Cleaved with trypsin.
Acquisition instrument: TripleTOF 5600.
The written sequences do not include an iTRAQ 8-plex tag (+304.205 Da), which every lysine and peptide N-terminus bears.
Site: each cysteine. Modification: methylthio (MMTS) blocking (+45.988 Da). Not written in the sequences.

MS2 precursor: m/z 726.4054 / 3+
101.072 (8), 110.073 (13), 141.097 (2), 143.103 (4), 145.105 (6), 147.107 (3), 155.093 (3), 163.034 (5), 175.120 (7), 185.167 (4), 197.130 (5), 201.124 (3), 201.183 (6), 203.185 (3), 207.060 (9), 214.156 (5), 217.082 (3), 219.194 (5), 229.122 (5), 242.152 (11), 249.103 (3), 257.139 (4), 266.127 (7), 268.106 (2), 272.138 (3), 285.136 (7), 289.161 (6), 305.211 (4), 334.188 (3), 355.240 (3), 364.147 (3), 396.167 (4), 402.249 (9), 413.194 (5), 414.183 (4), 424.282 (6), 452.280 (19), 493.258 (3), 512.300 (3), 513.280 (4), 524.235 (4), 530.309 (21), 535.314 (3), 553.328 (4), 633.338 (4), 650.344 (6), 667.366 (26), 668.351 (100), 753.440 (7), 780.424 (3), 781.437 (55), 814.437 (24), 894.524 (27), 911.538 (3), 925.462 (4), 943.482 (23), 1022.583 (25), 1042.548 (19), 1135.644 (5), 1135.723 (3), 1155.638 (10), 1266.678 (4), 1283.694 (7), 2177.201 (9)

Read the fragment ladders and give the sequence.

The precursor at m/z 726.4054, charge 3+, has a neutral mass of 2176.194 Da.

y fragments, read from the C-terminus, starting with one water and one proton (19.018):
y1 175.120: +156.102 = R
y2 289.161: +114.041 = N
y3 402.249: +113.088 = L/I
y4 530.309: +128.060 = Q
y5 667.366: +137.057 = H
y6 814.437: +147.071 = F
y7 943.482: +129.045 = E
y8 1042.548: +99.066 = V
y9 1155.638: +113.090 = L/I
y10 1283.694: +128.056 = Q
Step from the last y ion to MH+: 893.51 = a gap, left open

b ladder, starting at 1.007 for a proton, read from the N-terminus:
b1 452.280: +451.273 = F with the terminal +304.21
b2 553.328: +101.048 = T
b3 668.351: +115.023 = D
b4 781.437: +113.086 = L/I
b5 894.524: +113.087 = L/I
b6 1022.583: +128.059 = Q

The peptide that matches is FTDLLQLVEFHQLNR, with a calculated mass of 2176.195 Da. These steps cannot tell L from I.

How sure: 99%
Ions assigned: 101.07: immonium Q, 110.07: immonium H, 175.12: y1, 201.12: int DL-CO, 214.16: int LQ-CO, 217.08: int TD, 229.12: int DL, 242.15: int LQ, 257.14: y4-NH3^2, 266.13: int HQ, 272.14: y2-NH3, 285.14: int FH, 289.16: y2, 305.21: cleaved tag, 334.19: y5^2, 402.25: y3, 413.19: int FHQ, 424.28: a1, 452.28: b1, 512.30: y4-H2O, 513.28: y4-NH3, 530.31: y4, 535.31: b2-H2O, 553.33: b2, 633.34: y10-H2O^2, 650.34: b3-H2O, 667.37: y5, 668.35: b3, 781.44: b4, 814.44: y6, 894.52: b5, 925.46: y7-H2O, 943.48: y7, 1022.58: b6, 1042.55: y8, 1155.64: y9, 1266.68: y10-NH3, 1283.69: y10, 2177.20: prec